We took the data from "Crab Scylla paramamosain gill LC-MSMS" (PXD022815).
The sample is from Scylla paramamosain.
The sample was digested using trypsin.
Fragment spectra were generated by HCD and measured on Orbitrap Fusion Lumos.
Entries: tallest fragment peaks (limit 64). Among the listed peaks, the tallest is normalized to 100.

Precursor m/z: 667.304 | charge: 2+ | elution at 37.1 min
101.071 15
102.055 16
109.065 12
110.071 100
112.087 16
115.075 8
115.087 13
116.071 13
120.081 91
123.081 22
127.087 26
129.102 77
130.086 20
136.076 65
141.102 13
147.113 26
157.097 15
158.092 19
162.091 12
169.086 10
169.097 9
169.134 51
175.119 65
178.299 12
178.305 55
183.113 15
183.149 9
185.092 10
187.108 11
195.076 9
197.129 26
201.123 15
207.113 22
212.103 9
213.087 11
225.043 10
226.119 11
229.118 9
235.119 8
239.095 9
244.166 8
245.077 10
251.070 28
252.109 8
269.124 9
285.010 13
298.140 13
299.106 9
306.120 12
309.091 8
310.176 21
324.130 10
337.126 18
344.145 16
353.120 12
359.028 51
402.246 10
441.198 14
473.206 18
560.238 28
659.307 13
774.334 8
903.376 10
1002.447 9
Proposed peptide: FSPVEDVSM(+31.99)YK, probability 0.75
Measured neutral mass: 1332.593 Da
Assigned peaks:
mz,ion
102.055,imm(E)
120.081,imm(F)
129.102,y_1-H2O
130.086,y_1-NH3
136.076,imm(Y)
147.113,y_1
207.113,a_2
310.176,y_2
344.145,int VED
441.198,int PVED
473.206,y_3
560.238,y_4
659.307,y_5
774.334,y_6
903.376,y_7
1002.447,y_8